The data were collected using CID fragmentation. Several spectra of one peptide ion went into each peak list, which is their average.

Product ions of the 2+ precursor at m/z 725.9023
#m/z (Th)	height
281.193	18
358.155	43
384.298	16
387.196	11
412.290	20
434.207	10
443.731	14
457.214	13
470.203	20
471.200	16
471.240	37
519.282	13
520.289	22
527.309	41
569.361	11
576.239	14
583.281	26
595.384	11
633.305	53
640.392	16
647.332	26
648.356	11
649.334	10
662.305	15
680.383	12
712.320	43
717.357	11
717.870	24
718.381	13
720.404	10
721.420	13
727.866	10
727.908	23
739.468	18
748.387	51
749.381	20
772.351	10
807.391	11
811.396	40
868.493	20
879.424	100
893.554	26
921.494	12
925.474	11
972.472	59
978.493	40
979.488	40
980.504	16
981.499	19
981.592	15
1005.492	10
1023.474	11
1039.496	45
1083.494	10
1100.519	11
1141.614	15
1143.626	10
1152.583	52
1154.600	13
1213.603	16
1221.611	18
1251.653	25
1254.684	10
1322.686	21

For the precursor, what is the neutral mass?
The expression (m/z − 1.00728) × 2 evaluates to 1449.790 Da.

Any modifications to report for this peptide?
Yes. The peptide carries the following: carbamidomethylation on C10.

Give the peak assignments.
b3-H2O+ at 281.193; a4+ at 384.298; b4+ at 412.290; y3+ at 470.203; b5+ at 527.309; y4+ at 583.281; b6+ at 640.392; y5+ at 712.320; b7+ at 739.468; y6+ at 811.396; b8+ at 868.493; b9+ at 981.592; y8+ at 1039.496; b10+ at 1141.614; y9+ at 1152.583; y10+ at 1251.653; y11+ at 1322.686

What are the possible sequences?
KAVIDIVELC[+57.0215]YK
Confidence: 99%

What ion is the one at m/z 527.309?
Ion: b5+. m/z: 527.309. Corresponds to the first 5 residues (KAVID), charge 1+.

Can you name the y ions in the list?
y3, y4, y5, y6, y8, y9, y10 and y11.